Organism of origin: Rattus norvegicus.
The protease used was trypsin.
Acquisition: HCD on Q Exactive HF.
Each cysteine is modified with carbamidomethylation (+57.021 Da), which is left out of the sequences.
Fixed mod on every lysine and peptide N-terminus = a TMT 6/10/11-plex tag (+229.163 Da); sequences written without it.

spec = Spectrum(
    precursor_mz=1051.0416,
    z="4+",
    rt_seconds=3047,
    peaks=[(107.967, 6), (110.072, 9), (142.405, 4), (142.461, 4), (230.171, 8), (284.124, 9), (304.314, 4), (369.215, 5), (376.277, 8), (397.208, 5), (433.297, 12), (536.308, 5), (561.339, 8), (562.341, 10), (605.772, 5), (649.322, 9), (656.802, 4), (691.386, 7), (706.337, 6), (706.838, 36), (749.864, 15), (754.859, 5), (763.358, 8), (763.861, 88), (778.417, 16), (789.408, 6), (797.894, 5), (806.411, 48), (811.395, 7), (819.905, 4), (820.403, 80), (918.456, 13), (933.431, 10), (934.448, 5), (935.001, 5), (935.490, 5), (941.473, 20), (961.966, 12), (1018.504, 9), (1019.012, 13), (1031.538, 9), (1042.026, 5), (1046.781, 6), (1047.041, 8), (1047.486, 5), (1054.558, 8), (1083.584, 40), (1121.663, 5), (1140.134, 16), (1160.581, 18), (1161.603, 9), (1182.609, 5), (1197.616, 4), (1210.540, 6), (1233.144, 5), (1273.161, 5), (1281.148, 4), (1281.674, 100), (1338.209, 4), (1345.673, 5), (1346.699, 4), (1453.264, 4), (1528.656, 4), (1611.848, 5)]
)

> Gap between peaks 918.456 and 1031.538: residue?
A gap of 113.082 fits leucine or isoleucine (L/I), residue mass 113.084.

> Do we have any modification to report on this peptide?
None.

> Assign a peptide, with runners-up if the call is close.
- SQCLAEIEHDNIPADLPSIAADFVEDKEVCK - 0.99

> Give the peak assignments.
110.07 is Imm-H | 230.17 is cleaved tag | 284.12 is internal-PAD | 369.22 is internal-PSIA | 376.28 is y1 | 397.21 is internal-IPAD | 536.31 is y2 | 561.34 is y5++ | 649.32 is b9++ | 706.84 is b10++ | 754.86 is b11-H2O++ | 763.86 is b11++ | 789.41 is b5 | 811.40 is b12-H2O++ | 820.40 is b12++ | 918.46 is b6 | 935.00 is y12++ | 961.97 is b15++ | 1018.50 is b16++ | 1019.01 is b16++ iso1 | 1031.54 is b7 | 1046.78 is prec-NH3++++ | 1047.04 is prec-NH3++++ iso1 | 1083.58 is y15++ | 1121.66 is y5 | 1140.13 is y16++ | 1160.58 is b8 | 1197.62 is y17++ | 1233.14 is y18++ | 1273.16 is y19-NH3++ | 1281.67 is y19++ | 1338.21 is y20++